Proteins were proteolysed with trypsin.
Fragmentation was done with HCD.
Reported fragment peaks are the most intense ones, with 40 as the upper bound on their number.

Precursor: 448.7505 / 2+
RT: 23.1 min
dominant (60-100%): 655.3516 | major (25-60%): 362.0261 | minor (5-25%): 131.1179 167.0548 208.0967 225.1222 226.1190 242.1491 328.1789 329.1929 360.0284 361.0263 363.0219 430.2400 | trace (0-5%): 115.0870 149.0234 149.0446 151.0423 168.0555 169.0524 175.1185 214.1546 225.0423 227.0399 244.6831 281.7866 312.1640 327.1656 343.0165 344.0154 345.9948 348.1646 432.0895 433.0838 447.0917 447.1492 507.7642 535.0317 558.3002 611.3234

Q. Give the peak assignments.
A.
mz,ion
175.1185,y1
214.1546,a2
225.1222,b2-17
226.1190,int(QP)
242.1491,b2
312.1640,y3-17
327.1656,int(PQT)
328.1789,y6^2
329.1929,y3
430.2400,y4
558.3002,y5
655.3516,y6

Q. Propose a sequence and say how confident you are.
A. LQPQTPGR (99%)

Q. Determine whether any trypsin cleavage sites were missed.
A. None.